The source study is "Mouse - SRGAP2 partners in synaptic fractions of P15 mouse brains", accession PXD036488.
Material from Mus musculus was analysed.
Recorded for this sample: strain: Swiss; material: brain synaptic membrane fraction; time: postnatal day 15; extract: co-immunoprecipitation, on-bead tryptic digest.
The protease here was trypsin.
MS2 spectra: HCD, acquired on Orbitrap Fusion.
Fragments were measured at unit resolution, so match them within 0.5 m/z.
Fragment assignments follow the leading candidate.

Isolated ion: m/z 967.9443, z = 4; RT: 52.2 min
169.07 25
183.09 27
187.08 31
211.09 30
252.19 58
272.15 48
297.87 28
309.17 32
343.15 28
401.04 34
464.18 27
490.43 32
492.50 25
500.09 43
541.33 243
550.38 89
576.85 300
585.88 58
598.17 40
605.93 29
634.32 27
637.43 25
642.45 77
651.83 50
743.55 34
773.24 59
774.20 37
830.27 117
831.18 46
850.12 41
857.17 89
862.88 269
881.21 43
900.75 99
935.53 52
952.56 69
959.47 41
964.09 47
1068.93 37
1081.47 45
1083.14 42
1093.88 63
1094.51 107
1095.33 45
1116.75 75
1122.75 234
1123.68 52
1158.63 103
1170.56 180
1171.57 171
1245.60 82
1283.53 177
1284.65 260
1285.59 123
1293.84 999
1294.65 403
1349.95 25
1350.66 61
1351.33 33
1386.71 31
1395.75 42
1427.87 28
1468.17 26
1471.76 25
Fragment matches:
y2-NH3	187.08
b2	272.15
b8^2	464.18
b10-H2O^2	541.33
b10^2	550.38
b11-H2O^2	576.85
b11^2	585.88
y10^2	605.93
b12^2	642.45
b6	773.24
b6 M+1	774.20
b7	830.27
b7 M+1	831.18
y25^3	862.88
y26^3	900.75
b10-H2O	1081.47
y21^2	1122.75
b11	1170.56
b12	1283.53
y25-H2O^2	1284.65
y25^2	1293.84
y12	1395.75
y29^2	1471.76
Possible identities:
1. DRWDEAGPATALPSSAGPGQGHEADGQWATSEFREGK, 90%
Mods: none; Bonds covered: 10 of 36; Observed mass: 3867.748 Da; Order not shown by the fragments: D1-R2, W3-A6, A9-T10, P13-A16, G17-D25, G26-Q27, W28-K37